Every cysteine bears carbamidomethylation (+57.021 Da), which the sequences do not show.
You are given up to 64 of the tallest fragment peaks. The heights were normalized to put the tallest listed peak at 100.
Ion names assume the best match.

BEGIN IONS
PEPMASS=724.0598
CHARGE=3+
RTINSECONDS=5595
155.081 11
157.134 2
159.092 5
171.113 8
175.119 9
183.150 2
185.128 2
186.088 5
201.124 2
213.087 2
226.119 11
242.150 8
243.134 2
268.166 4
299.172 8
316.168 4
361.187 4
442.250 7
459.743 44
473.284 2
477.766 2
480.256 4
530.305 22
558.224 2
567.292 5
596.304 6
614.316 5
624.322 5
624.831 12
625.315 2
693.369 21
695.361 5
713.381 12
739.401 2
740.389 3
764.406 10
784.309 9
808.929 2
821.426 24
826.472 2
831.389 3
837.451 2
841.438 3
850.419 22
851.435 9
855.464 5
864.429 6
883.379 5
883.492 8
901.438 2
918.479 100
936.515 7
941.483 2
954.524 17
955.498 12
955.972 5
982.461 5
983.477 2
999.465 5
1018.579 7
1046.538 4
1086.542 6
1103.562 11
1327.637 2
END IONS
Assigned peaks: none made
Best candidate: unidentified
Neutral mass: 2169.158 Da

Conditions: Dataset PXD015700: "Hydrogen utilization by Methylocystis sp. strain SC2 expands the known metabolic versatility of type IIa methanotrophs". Organism(s): Methylocystis hydrogenophila. Sample details: strain: SC2; material: cells. The digesting enzyme was trypsin. The spectra were recorded on Q Exactive.